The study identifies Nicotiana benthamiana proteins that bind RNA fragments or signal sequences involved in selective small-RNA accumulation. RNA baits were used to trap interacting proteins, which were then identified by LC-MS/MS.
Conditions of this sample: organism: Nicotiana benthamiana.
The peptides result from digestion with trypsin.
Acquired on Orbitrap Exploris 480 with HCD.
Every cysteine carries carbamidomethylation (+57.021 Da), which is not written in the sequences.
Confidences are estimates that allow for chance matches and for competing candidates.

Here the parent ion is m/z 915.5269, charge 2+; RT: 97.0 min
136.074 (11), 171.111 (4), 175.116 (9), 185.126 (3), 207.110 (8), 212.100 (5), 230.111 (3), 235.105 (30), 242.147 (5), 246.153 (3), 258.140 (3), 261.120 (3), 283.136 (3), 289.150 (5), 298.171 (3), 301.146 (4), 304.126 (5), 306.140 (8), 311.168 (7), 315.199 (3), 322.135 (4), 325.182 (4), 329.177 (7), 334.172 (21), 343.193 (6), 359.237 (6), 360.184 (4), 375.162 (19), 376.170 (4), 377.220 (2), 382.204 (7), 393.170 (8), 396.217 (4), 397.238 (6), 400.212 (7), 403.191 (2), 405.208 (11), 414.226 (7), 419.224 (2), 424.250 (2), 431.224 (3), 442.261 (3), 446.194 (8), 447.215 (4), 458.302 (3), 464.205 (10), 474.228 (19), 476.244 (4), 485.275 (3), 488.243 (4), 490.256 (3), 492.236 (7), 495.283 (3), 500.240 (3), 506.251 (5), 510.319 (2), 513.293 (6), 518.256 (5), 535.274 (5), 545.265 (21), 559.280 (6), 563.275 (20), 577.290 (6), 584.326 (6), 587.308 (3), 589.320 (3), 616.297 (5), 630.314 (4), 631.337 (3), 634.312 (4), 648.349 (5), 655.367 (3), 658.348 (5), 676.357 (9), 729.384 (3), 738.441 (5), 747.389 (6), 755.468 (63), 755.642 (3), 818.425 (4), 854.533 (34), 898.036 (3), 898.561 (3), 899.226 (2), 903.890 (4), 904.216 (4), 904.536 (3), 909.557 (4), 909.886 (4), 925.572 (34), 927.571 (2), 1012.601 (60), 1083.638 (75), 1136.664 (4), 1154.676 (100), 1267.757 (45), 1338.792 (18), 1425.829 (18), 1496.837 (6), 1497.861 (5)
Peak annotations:
175.116: y1
246.153: y2
359.237: y3
458.302: y4
755.468: y7
854.533: y8
925.572: y9
1012.601: y10
1083.638: y11
1154.676: y12
1267.757: y13
1338.792: y14
1425.829: y15
235.105: b2
334.172: b3
405.208: b4
492.236: b5
563.275: b6
676.357: b7
747.389: b8
818.425: b9
738.441: y7-NH3
1136.664: y12-H2O
474.228: b5-H2O
545.265: b6-H2O
658.348: b7-H2O
729.384: b8-H2O
207.110: a2
171.111: AV internal
185.126: AI internal
212.100: ASA-H2O internal
230.111: ASA internal
242.147: AVA internal
258.140: VAS internal
298.171: PSL internal
301.146: AASA internal
329.177: AVAS internal
343.193: ASAI internal
397.238: VPSL internal
510.319: PSLVL internal
136.074: immonium Y
Assignment: YAVASAIAASAVPSLVLAR
How sure: confident
Alternatives: none close
Mods: none; Formula: C83H140N22O24; Explained intensity: 72%; Bond coverage: 15 of 18; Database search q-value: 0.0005; Precursor neutral mass: 1829.039 Da